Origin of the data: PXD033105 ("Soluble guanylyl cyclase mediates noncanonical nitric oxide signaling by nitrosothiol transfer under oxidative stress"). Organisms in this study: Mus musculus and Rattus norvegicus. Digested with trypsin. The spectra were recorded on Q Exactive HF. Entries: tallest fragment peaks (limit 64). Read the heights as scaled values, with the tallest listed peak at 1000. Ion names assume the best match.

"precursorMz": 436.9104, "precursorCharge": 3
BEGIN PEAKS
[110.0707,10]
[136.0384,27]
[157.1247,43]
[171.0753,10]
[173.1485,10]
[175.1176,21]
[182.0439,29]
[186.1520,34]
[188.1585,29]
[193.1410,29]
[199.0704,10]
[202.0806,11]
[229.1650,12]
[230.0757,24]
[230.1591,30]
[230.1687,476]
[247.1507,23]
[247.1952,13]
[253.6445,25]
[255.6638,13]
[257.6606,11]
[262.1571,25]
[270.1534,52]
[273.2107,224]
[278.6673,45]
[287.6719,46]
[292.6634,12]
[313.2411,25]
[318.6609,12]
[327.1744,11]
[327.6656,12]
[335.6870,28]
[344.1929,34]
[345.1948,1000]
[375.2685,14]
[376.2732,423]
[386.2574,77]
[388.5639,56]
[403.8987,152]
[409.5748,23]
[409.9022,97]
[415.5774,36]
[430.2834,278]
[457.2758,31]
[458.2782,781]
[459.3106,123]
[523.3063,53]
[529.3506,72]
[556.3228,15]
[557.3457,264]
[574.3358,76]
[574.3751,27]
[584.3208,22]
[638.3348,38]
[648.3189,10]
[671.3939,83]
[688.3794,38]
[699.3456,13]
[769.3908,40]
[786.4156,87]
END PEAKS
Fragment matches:
y1+ +K[+229.1629]	376.2732
y2+ +M[+15.9949]	523.3063
y2++	262.1571
y3+ +D	638.3348
b1+ +[+229.1629]-D	345.1948
b2+ +L	458.2782
b3+ +V	557.3457
b4+ +N	671.3939
b5+ +D	786.4156
y2-CH4SO+	459.3106
y2-CH4SO++	230.1591
y2-NH3++	253.6445
y3-CH4SO+	574.3358
y4-CH4SO+	688.3794
b5-NH3+	769.3908
a2+	430.2834
a3+	529.3506
precursor-CH4SO+++	415.5774
int. ND-CO	202.0806
int. ND	230.0757
intact tag	230.1687
Candidates: {"[+229.1629]-DLVNDM[+15.9949]K[+229.1629]": "99%"}
Chemical formula: C50[13C]8H99N11[15N]2O18S | Precursor mass error: -5.1 ppm | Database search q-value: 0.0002 | Protein: Annexin A5 (Anxa5, P14668) | Species: Rattus norvegicus | Observed mass: 1307.709 Da